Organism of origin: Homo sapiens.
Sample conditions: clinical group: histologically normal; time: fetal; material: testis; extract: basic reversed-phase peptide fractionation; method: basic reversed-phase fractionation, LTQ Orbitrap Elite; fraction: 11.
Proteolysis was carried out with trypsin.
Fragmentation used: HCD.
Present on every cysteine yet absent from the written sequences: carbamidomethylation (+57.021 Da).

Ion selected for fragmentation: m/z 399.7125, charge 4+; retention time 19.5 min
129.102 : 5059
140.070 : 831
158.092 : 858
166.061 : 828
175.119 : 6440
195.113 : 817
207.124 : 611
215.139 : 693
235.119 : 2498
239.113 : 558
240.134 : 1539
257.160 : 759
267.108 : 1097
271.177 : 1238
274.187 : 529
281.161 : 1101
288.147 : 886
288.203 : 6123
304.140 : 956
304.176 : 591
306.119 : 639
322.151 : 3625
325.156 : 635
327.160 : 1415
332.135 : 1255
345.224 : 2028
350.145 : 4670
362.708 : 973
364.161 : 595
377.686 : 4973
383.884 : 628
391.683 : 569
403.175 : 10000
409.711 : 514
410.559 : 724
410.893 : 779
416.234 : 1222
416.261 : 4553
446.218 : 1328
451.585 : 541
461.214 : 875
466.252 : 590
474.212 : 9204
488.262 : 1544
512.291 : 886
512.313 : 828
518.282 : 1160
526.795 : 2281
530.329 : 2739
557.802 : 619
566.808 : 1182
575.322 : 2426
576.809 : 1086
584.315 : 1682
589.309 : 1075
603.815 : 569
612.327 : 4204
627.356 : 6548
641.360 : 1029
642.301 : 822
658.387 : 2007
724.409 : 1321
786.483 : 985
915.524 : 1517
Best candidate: [-17.0265]-QTHPPHEKQELLR - very strong
Formula: C70H110N22O21
Mass error: -0.4 ppm
Bonds covered: 9 of 12
From protein: FRAS1-related extracellular matrix protein 2 (FREM2, Q5SZK8)
Protein positions: 614-626
Protein's organism: Homo sapiens
Measured neutral mass: 1594.821 Da
Assigned peaks:
y1-NH3	158.092
y1	175.119
y2-NH3	271.177
y2	288.203
a3	322.151
b3-H2O	332.135
b3	350.145
int(PHE)	364.161
y9(3+)	383.884
y10(3+)	416.234
b8-NH3(2+)	461.214
y8-NH3(2+)	518.282
y8(2+)	526.795
y4	530.329
y9-NH3(2+)	566.808
y9(2+)	575.322
int(PPHEK)	589.309
y5-NH3	641.360
y5	658.387
y6	786.483
y7	915.524